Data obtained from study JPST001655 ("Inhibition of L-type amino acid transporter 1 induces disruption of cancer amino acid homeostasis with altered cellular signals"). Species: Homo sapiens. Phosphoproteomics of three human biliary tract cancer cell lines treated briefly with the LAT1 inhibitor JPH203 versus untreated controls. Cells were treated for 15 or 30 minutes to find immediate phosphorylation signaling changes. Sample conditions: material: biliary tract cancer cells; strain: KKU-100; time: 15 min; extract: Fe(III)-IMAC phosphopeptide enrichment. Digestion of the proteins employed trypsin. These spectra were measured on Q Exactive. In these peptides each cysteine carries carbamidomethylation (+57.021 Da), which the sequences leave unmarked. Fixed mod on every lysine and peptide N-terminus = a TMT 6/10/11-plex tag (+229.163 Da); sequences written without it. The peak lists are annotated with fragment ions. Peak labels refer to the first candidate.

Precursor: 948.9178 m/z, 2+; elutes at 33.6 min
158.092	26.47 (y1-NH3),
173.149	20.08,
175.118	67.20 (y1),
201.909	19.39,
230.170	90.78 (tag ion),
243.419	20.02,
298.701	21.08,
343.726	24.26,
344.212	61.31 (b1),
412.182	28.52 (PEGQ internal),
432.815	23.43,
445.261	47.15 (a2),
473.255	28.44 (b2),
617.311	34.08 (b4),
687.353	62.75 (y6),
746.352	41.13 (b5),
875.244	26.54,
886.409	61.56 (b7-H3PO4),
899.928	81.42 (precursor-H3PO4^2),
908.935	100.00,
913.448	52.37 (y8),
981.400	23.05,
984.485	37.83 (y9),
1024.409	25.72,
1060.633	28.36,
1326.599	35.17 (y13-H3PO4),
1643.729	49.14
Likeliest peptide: NEGSES(+79.97)APEGQAQQR [99%]
Modified residues: phosphorylation on S6; Elemental formula: C69[13C]4H119N23[15N]O33P; Precursor error: -0.2 ppm; Explained intensity: 66%; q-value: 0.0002; Protein match: Y-box-binding protein 1 (YBX1, P67809); Residues: 171-185; Order taken from the database: G3-S4, P8-E9, G10-Q14